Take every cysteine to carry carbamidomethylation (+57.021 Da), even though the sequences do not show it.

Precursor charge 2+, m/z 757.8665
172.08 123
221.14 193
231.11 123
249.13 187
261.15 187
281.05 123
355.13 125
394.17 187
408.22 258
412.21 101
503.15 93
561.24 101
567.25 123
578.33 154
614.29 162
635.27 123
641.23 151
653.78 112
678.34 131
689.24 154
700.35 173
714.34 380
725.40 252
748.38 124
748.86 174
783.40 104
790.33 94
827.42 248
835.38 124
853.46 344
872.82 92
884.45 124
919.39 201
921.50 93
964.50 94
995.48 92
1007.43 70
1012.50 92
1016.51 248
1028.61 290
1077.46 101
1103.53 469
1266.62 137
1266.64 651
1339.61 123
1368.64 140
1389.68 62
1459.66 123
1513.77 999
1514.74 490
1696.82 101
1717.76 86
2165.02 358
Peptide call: FTYSYQFGLFNK
Confidence: secure
Modifications: none
Precursor error: -3.8 ppm
Matched intensity: 38%
Bond coverage: 9 of 11
Neutral mass: 1513.718 Da
Peak assignments: precursor at 1514.74, y9 at 1103.53, y7 at 853.46, y3 at 408.22, y6 at 725.40, y8 at 1016.51, b7-H2O at 919.39, a2 at 221.14, b2 at 249.13, y2 at 261.15, b3-H2O at 394.17, precursor-H2O++ at 748.86, y5 at 578.33, b11 at 1368.64, y10 at 1266.62, b2-H2O at 231.11, b6 at 790.33

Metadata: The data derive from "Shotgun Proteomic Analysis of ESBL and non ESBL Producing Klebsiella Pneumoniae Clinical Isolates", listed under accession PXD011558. The sample analysed here came from Klebsiella pneumoniae subsp. pneumoniae KP5-1. The protease used was trypsin. Which instrument? TripleTOF 5600.